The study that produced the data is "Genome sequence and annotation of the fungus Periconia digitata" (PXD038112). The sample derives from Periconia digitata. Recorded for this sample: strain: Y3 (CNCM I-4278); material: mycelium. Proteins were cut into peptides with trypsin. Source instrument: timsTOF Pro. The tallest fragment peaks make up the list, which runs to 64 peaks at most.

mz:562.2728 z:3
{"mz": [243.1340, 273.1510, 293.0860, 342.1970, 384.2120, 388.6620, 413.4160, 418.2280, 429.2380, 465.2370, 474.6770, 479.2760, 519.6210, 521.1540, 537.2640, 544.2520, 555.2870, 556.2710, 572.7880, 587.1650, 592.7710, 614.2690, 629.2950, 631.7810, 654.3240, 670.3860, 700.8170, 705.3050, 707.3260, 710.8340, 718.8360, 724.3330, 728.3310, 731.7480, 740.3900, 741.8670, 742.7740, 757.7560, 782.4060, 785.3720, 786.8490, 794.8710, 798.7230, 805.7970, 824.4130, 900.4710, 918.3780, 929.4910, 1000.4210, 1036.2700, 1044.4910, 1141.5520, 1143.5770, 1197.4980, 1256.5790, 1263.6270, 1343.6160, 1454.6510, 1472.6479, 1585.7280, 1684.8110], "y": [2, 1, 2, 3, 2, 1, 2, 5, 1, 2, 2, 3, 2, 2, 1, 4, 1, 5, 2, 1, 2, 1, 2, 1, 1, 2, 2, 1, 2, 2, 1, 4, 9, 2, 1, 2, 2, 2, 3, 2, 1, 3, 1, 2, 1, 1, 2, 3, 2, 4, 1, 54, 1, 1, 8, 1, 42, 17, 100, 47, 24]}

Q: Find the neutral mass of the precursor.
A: Taking the proton mass 1.00728 off the m/z and then multiplying by 3 gives 1683.797 Da.

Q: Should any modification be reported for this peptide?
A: Negative.

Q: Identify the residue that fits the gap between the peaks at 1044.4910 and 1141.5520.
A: Gap of 97.0610 observed, consistent with residue mass 97.0528 for proline (P).

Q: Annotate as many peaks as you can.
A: 418.2280 [y4] | 555.2870 [y5 +H] | 782.4060 [y7 +NL] | 929.4910 [y8 +F] | 465.2370 [y8^2] | 1044.4910 [y9 +D] | 1141.5520 [y10 +P] | 1256.5790 [y11 +D] | 1343.6160 [y12 +S] | 1472.6479 [y13 +E] | 1585.7280 [y14 +L] | 342.1970 [b3 +VLE] | 429.2380 [b4 +S] | 544.2520 [b5 +D] | 537.2640 [y5-18] | 1454.6510 [y13-18] | 728.3310 [y13-17^2] | 1000.4210 [b9-17] | 556.2710 [p-18^3] | 724.3330 [internal-PDFNLH]

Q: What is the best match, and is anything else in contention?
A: VLESDPDFNLHVDGK - near certain, 99%

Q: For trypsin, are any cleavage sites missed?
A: Missed cleavages: none.

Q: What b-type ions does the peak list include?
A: b3, b4 and b5.